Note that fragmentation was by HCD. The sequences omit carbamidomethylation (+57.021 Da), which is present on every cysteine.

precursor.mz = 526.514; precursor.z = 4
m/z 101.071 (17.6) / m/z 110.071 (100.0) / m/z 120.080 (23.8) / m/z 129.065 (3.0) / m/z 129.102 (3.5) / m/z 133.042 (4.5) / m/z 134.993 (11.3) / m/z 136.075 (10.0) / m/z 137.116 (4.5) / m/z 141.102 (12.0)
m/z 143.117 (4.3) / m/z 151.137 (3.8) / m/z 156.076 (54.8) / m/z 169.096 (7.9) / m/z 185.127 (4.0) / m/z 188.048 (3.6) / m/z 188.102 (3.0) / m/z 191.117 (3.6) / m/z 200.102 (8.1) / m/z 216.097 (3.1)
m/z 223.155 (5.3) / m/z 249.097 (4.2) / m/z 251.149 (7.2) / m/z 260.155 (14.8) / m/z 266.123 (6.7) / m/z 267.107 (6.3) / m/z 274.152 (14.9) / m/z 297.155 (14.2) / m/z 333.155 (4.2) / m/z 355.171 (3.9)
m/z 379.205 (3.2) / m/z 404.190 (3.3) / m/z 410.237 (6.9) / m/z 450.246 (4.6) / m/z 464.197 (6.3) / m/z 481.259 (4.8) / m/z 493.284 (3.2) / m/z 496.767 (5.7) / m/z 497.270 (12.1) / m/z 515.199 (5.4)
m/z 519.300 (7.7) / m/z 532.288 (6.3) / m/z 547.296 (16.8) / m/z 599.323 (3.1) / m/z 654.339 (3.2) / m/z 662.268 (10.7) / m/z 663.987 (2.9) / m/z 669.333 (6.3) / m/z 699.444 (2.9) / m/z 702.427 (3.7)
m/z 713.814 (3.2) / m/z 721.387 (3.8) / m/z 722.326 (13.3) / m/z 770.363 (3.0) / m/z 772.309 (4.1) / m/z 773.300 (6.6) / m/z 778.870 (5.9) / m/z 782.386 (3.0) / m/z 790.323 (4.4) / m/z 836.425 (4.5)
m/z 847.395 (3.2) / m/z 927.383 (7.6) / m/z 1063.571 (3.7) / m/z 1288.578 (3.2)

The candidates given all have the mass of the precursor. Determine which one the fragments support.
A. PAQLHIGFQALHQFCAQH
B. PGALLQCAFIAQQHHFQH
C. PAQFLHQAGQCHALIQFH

A - PAQLHIGFQALHQFCAQH.

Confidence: high, 99%
Labelled peaks:
ion	m/z
immonium Q	101.071
immonium H	110.071
immonium F	120.080
immonium C(cam)	133.042
a2	141.102
y1	156.076
b2	169.096
internal AL	185.127
internal AQ	200.102
internal LH-CO	223.155
internal LH	251.149
y2-H2O	266.123
y2-NH3	267.107
b5++	274.152
b3	297.155
internal GFQ	333.155
y3	355.171
internal QLH	379.205
internal GFQA	404.190
b4	410.237
internal AQLH	450.246
y7++	464.197
b13+++	481.259
b9++	496.767
y4	515.199
a5	519.300
b10++	532.288
b5	547.296
y5	662.268
y17+++	669.333
y12-NH3++	713.814
b13++	721.387
y12++	722.326
y13-NH3++	770.363
y6-NH3	773.300
y13++	778.870
y6	790.323
y14++	847.395
y7	927.383
b10	1063.571